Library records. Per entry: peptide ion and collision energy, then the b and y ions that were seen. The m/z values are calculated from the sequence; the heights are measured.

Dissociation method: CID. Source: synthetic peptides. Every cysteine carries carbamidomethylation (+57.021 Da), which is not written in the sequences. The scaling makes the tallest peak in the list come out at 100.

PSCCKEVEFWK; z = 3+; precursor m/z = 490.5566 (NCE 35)
<peaks>
[147.113 2] "y1"
[167.100 1] "y2²⁺"
[185.092 3] "b2"
[305.155 1] "y4²⁺"
[317.128 3] "b5²⁺"
[333.192 6] "y2"
[345.123 2] "b3"
[354.689 1] "y5²⁺"
[381.649 14] "b6²⁺"
[419.211 16] "y6²⁺"
[431.183 9] "b7²⁺"
[480.261 14] "y3"
[483.258 2] "y7²⁺"
[495.705 1] "b8²⁺"
[505.153 6] "b4"
[563.273 10] "y8²⁺"
[569.239 5] "b9²⁺"
[609.303 19] "y4"
[633.248 9] "b5"
[643.289 36] "y9²⁺"
[662.278 5] "b10²⁺"
[686.805 100] "y10²⁺"
[708.372 20] "y5"
[762.291 2] "b6"
[837.414 11] "y6"
[861.359 1] "b7"
[965.509 1] "y7"
[990.402 1] "b8"
[1125.540 1] "y8"
[1137.470 2] "b9"
</peaks>

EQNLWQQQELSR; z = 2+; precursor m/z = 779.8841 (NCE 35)
<peaks>
[258.108 2] "b2"
[262.151 13] "y2"
[372.151 3] "b3"
[375.235 15] "y3"
[485.235 8] "b4"
[504.278 24] "y4"
[537.770 4] "y8²⁺"
[594.312 3] "y9²⁺"
[632.336 32] "y5"
[651.333 13] "y10²⁺"
[671.315 12] "b5"
[715.363 1] "y11²⁺"
[760.395 46] "y6"
[799.373 4] "b6"
[888.453 98] "y7"
[927.432 4] "b7"
[1055.490 4] "b8"
[1074.533 100] "y8"
[1184.533 5] "b9"
[1187.617 11] "y9"
[1297.617 6] "b10"
[1301.660 12] "y10"
[1384.649 3] "b11"
</peaks>

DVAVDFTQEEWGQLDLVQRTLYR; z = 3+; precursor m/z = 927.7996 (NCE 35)
<peaks>
[286.140 5] "b3"
[338.182 1] "y2"
[354.711 1] "y5²⁺"
[385.208 4] "b4"
[418.741 1] "y6²⁺"
[451.266 1] "y3"
[468.275 1] "y7²⁺"
[500.235 3] "b5"
[524.817 2] "y8²⁺"
[552.314 1] "y4"
[582.330 2] "y9²⁺"
[638.872 1] "y10²⁺"
[647.304 3] "b6"
[708.415 1] "y5"
[731.412 9] "y12²⁺"
[748.351 3] "b7"
[836.474 1] "y6"
[876.410 3] "b8"
[888.973 7] "y14²⁺"
[935.542 1] "y7"
[953.495 16] "y15²⁺"
[1005.452 2] "b9"
[1048.626 1] "y8"
[1068.048 28] "y17²⁺"
[1115.542 1] "b19²⁺"
[1134.495 2] "b10"
[1141.582 33] "y18²⁺"
[1163.653 1] "y9"
[1199.095 100] "y19²⁺"
[1222.608 1] "b21²⁺"
[1276.737 1] "y10"
[1284.148 21] "y21²⁺"
[1304.140 1] "b22²⁺"
[1320.574 1] "b11"
[1333.682 1] "y22²⁺"
[1377.596 1] "b12"
[1404.796 1] "y11"
[1461.817 1] "y12"
[1505.654 1] "b13"
[1618.738 1] "b14"
[1733.765 1] "b15"
</peaks>

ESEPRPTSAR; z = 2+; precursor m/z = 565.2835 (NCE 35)
<peaks>
[175.119 3] "y1"
[217.082 2] "b2"
[246.156 1] "y2"
[333.188 3] "y3"
[346.124 1] "b3"
[392.725 100] "y7²⁺"
[434.236 1] "y4"
[478.228 1] "b9²⁺"
[500.762 51] "y9²⁺"
[531.289 27] "y5"
[599.278 4] "b5"
[884.411 3] "b8"
[913.485 1] "y8"
[955.448 7] "b9"
[1000.517 1] "y9"
</peaks>

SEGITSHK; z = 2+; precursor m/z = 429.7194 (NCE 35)
<peaks>
[147.113 3] "y1"
[217.082 32] "b2"
[236.629 1] "y4²⁺"
[274.103 17] "b3"
[284.172 2] "y2"
[293.171 1] "y5²⁺"
[321.682 23] "y6²⁺"
[356.667 1] "b7²⁺"
[371.204 8] "y3"
[386.203 8] "y7²⁺"
[387.187 7] "b4"
[472.251 48] "y4"
[488.235 2] "b5"
[575.267 1] "b6"
[585.336 7] "y5"
[642.357 100] "y6"
[712.326 6] "b7"
[771.400 1] "y7"
</peaks>

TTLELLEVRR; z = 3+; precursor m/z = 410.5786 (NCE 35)
<peaks>
[175.119 7] "y1"
[203.103 12] "b2"
[215.648 5] "y3²⁺"
[280.169 1] "y4²⁺"
[316.187 1] "b3"
[336.711 2] "y5²⁺"
[393.253 6] "y6²⁺"
[430.288 1] "y3"
[445.229 1] "b4"
[457.775 13] "y7²⁺"
[514.317 100] "y8²⁺"
[528.308 1] "b9²⁺"
[558.313 1] "b5"
[559.331 1] "y4"
[564.840 10] "y9²⁺"
[671.397 1] "b6"
[672.415 1] "y5"
[785.499 1] "y6"
[800.440 1] "b7"
</peaks>

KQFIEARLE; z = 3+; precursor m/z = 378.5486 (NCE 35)
<peaks>
[129.084 4] "b2²⁺"
[148.060 10] "y1"
[209.126 1] "y3²⁺"
[257.161 9] "b2"
[259.160 21] "b4²⁺"
[261.145 6] "y2"
[309.166 35] "y5²⁺"
[323.682 72] "b5²⁺"
[359.200 7] "b6²⁺"
[365.708 10] "y6²⁺"
[404.229 39] "b3"
[417.246 17] "y3"
[437.251 17] "b7²⁺"
[439.243 3] "y7²⁺"
[488.283 100] "y4"
[493.793 17] "b8²⁺"
[517.313 55] "b4"
[617.325 66] "y5"
[646.356 7] "b5"
[717.393 1] "b6"
[730.409 1] "y6"
</peaks>

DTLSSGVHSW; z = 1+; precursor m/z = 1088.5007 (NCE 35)
<peaks>
[330.166 1] "b3"
[417.198 1] "b4"
[429.188 39] "y3"
[504.230 1] "b5"
[528.257 3] "y4"
[561.251 4] "b6"
[585.278 9] "y5"
[660.320 11] "b7"
[672.310 15] "y6"
[759.342 22] "y7"
[797.379 78] "b8"
[872.426 9] "y8"
[884.411 100] "b9"
[973.474 33] "y9"
</peaks>

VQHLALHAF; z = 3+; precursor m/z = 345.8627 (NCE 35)
<peaks>
[166.086 48] "y1"
[183.100 3] "b3²⁺"
[228.134 9] "b2"
[237.123 26] "y2"
[239.642 4] "b4²⁺"
[244.137 1] "y4²⁺"
[275.161 5] "b5²⁺"
[279.655 3] "y5²⁺"
[336.197 26] "y6²⁺"
[365.193 33] "b3"
[374.182 7] "y3"
[400.232 75] "b7²⁺"
[404.727 47] "y7²⁺"
[435.751 100] "b8²⁺"
[468.756 76] "y8²⁺"
[478.277 3] "b4"
[487.266 32] "y4"
[549.314 2] "b5"
[558.303 26] "y5"
[662.398 5] "b6"
[671.388 9] "y6"
[799.457 1] "b7"
[808.446 1] "y7"
</peaks>

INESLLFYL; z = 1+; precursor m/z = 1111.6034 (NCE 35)
<peaks>
[357.177 2] "b3"
[442.234 5] "y3"
[444.209 1] "b4"
[555.318 3] "y4"
[557.293 13] "b5"
[668.402 3] "y5"
[670.377 37] "b6"
[755.434 7] "y6"
[817.445 81] "b7"
[884.476 3] "y7"
[980.509 100] "b8"
[998.519 3] "y8"
</peaks>

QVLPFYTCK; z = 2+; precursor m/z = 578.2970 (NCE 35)
<peaks>
[228.134 10] "b2"
[286.131 1] "y4²⁺"
[307.143 1] "y2"
[341.218 16] "b3"
[408.191 100] "y3"
[408.191 100] "y6²⁺"
[464.733 13] "y7²⁺"
[514.268 1] "y8²⁺"
[571.254 12] "y4"
[718.323 5] "y5"
[748.403 1] "b6"
[815.376 77] "y6"
[849.451 1] "b7"
[928.460 22] "y7"
[1009.481 1] "b8"
[1027.528 1] "y8"
</peaks>

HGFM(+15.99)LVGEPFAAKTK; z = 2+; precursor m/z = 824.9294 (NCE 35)
<peaks>
[248.160 3] "y2"
[342.156 10] "b3"
[376.255 21] "y3"
[444.208 5] "b8²⁺"
[446.250 16] "y8²⁺"
[447.293 16] "y4"
[489.191 11] "b4"
[518.330 15] "y5"
[524.295 3] "y10²⁺"
[566.268 23] "b10²⁺"
[602.276 18] "b5"
[637.305 34] "b12²⁺"
[654.355 12] "y12²⁺"
[665.398 25] "y6"
[701.344 70] "b6"
[701.353 70] "b13²⁺"
[727.889 41] "y13²⁺"
[751.877 68] "b14²⁺"
[756.400 66] "y14²⁺"
[758.365 15] "b7"
[762.451 90] "y7"
[887.408 59] "b8"
[891.493 11] "y8"
[948.515 100] "y9"
[984.461 1] "b9"
[1047.583 41] "y10"
[1131.529 18] "b10"
[1160.667 26] "y11"
[1202.566 32] "b11"
[1273.603 47] "b12"
[1307.703 14] "y12"
[1401.698 12] "b13"
[1454.771 20] "y13"
[1502.746 12] "b14"
[1511.793 6] "y14"
</peaks>

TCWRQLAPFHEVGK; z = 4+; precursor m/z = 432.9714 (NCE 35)
<peaks>
[147.113 1] "y1"
[152.105 1] "y3²⁺"
[190.440 1] "y5³⁺"
[204.134 1] "y2"
[239.462 1] "y6³⁺"
[262.086 10] "b2"
[271.813 1] "y7³⁺"
[285.156 2] "y5²⁺"
[295.492 1] "y8³⁺"
[303.203 4] "y3"
[333.187 1] "y9³⁺"
[358.690 2] "y6²⁺"
[366.666 2] "b5²⁺"
[375.873 1] "y10³⁺"
[407.216 17] "y7²⁺"
[427.907 1] "y11³⁺"
[442.735 4] "y8²⁺"
[448.165 1] "b3"
[458.727 3] "b7²⁺"
[476.228 1] "b11³⁺"
[489.933 100] "y12³⁺"
[499.277 2] "y9²⁺"
[507.253 2] "b8²⁺"
[509.250 1] "b12³⁺"
[528.258 2] "b13³⁺"
[543.277 19] "y13³⁺"
[563.306 1] "y10²⁺"
[569.304 3] "y5"
[580.787 1] "b9²⁺"
[604.266 1] "b4"
[641.357 1] "y11²⁺"
[649.317 1] "b10²⁺"
[713.838 1] "b11²⁺"
[716.373 1] "y6"
[732.325 1] "b5"
[734.396 1] "y12²⁺"
[763.372 1] "b12²⁺"
[813.425 7] "y7"
[814.412 2] "y13²⁺"
[845.409 1] "b6"
[884.462 1] "y8"
[916.446 1] "b7"
</peaks>

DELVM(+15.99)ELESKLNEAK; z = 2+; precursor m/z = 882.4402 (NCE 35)
<peaks>
[347.193 5] "y3"
[358.161 45] "b3"
[395.227 1] "y7²⁺"
[457.229 19] "b4"
[461.235 31] "y4"
[516.290 1] "y9²⁺"
[574.320 41] "y5"
[580.812 3] "y10²⁺"
[595.784 2] "b10²⁺"
[604.265 10] "b5"
[652.326 6] "b11²⁺"
[654.329 26] "y11²⁺"
[702.414 23] "y6"
[703.863 59] "y12²⁺"
[709.348 2] "b12²⁺"
[733.307 19] "b6"
[760.405 100] "y13²⁺"
[773.869 9] "b13²⁺"
[789.446 94] "y7"
[809.387 3] "b14²⁺"
[824.927 66] "y14²⁺"
[846.391 23] "b7"
[918.489 69] "y8"
[975.434 22] "b8"
[1031.573 56] "y9"
[1062.466 12] "b9"
[1160.616 58] "y10"
[1190.561 7] "b10"
[1303.645 17] "b11"
[1307.651 69] "y11"
[1406.720 14] "y12"
[1417.688 9] "b12"
[1546.730 35] "b13"
[1617.768 9] "b14"
</peaks>